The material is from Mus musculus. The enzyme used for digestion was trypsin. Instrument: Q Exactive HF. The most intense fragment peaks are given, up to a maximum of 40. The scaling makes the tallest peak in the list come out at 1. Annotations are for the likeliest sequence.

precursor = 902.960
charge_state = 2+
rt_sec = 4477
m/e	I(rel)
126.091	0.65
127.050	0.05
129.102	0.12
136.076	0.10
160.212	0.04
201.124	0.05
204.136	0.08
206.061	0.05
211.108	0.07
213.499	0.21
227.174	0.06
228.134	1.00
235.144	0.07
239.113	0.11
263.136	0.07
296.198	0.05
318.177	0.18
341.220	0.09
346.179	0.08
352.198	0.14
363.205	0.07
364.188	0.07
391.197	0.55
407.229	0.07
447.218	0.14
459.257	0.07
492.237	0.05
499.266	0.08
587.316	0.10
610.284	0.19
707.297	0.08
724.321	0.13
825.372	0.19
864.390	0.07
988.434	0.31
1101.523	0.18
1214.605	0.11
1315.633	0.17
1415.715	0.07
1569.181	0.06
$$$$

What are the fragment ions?
y2 +GK at 204.136, y3 +N at 318.177, y4 +E at 447.218, y5 +Y at 610.284, y6 +N at 724.321, y7 +T at 825.372, y8 +Y at 988.434, y9 +I at 1101.523, y10 +L at 1214.605, b2 +GK[Acetyl] at 228.134, b3 +Y at 391.197, y1-H2O at 129.102, y6-NH3 at 707.297, b2-NH3 at 211.108, a3 at 363.205, int VT at 201.124, int LI at 227.174, int YV-CO at 235.144, int YV at 263.136, int YVT at 364.188, immonium K(ac)-NH3 at 126.091, immonium Y at 136.076

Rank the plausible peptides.
GK[Acetyl]YVTLIYTNYENGK 99%

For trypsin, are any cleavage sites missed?
None.